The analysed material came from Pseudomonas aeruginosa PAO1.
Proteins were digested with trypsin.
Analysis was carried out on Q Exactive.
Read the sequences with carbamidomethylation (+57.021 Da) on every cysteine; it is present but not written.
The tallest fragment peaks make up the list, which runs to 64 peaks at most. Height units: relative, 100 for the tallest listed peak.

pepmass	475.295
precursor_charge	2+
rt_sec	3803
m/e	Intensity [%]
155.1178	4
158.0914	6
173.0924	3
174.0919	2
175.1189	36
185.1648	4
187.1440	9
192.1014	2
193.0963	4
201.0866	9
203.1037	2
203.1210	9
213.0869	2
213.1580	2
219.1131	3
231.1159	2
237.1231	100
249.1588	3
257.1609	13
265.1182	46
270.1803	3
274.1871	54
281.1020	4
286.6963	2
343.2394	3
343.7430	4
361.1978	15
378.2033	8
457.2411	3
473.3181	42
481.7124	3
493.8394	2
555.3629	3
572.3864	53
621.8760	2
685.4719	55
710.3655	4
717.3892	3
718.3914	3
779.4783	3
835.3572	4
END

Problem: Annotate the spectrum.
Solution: 175.12 is y_1 +R, 473.32 is y_4 +GLK, 572.39 is y_5 +V, 286.70 is y_5 2+, 685.47 is y_6 +I, 343.24 is y_6 2+, 265.12 is b_2 +TY, 378.20 is b_3 +I, 158.09 is y_1-NH3, 555.36 is y_5-NH3, 237.12 is a_2, 185.16 is int IV-CO, 213.16 is int IV, 270.18 is int IVG

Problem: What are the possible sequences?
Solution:
#1 TYIVGLKR (confidence 0.99)